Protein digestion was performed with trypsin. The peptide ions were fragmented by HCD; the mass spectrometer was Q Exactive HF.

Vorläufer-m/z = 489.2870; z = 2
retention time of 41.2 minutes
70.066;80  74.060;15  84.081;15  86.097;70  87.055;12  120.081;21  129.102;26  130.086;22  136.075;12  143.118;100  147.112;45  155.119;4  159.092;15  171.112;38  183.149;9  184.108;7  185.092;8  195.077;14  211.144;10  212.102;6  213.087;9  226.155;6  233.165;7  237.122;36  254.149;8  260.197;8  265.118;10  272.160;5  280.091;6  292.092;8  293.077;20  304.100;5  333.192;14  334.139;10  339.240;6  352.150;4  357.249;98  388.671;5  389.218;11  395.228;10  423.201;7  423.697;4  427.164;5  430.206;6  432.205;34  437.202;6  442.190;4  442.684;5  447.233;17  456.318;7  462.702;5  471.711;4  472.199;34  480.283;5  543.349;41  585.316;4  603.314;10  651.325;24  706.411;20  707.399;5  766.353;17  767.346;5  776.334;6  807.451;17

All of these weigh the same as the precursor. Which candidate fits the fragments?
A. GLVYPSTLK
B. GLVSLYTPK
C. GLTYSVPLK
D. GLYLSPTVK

The answer is C.

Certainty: almost certain, 99%
Fragment matches:
* 70.066 = Imm-P
* 74.060 = Imm-T
* 84.081 = Imm-K-NH3
* 86.097 = Imm-L/I
* 129.102 = y1-H2O
* 130.086 = y1-NH3
* 136.075 = Imm-Y
* 143.118 = a2
* 147.112 = y1
* 171.112 = b2
* 183.149 = PL-CO internal
* 211.144 = PL internal
* 237.122 = TY-CO internal
* 254.149 = b3-H2O
* 260.197 = y2
* 265.118 = TY internal
* 272.160 = b3
* 334.139 = TYS-H2O internal
* 339.240 = y3-H2O
* 352.150 = TYS internal
* 357.249 = y3
* 395.228 = y7-H2O(2+)
* 456.318 = y4
* 480.283 = p-H2O(2+)
* 543.349 = y5
* 603.314 = b6-H2O
* 706.411 = y6
* 807.451 = y7